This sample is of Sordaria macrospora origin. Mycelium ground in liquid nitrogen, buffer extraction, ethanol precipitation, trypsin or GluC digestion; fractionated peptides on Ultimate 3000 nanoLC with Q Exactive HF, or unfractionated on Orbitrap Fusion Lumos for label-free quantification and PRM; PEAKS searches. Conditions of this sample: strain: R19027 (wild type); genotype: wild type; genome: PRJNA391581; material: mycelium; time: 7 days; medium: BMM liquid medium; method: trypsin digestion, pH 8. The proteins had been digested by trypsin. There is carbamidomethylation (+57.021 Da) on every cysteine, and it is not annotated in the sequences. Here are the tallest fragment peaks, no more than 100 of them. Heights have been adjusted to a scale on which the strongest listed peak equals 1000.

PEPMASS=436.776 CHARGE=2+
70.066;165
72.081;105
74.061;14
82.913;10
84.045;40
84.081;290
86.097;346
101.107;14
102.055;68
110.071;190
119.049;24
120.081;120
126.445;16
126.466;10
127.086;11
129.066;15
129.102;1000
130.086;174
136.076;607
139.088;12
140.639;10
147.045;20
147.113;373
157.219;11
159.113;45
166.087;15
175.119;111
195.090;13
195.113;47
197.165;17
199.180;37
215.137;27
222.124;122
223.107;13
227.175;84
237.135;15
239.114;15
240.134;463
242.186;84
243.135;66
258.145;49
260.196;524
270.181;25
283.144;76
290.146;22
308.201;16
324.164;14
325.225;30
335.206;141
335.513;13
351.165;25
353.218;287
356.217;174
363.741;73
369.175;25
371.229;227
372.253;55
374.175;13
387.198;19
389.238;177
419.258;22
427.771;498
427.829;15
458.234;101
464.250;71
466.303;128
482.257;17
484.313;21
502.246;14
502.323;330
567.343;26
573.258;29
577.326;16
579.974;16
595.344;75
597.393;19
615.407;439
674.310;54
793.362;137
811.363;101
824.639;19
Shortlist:
  EKLLELK	probable
Calculated monoisotopic mass: 871.5379 Da; Explained intensity: 69%; Bonds covered: 6 of 6
What each peak is: 147.113 = y1, 260.196 = y2, 389.238 = y3, 502.323 = y4, 615.407 = y5, 372.253 = y6^2+, 258.145 = b2, 371.229 = b3, 484.313 = b4, 129.102 = y1-H2O, 130.086 = y1-NH3, 242.186 = y2-H2O, 597.393 = y5-H2O, 363.741 = y6-NH3^2+, 240.134 = b2-H2O, 353.218 = b3-H2O, 466.303 = b4-H2O, 595.344 = b5-H2O, 102.055 = a1, 427.771 = prec-H2O^2+, 199.180 = internal LL-CO, 215.137 = internal LE-CO, 227.175 = internal LL, 243.135 = internal LE, 356.217 = internal LLE, 84.045 = E-H2O immonium, 84.081 = K-NH3 immonium, 86.097 = L/I immonium, 101.107 = K immonium
Looks chimeric with: YFSVHTDAPDR (3+), giving 175.119 = y1, 290.146 = y2, 387.198 = y3, 458.234 = y4, 674.310 = y6, 811.363 = y7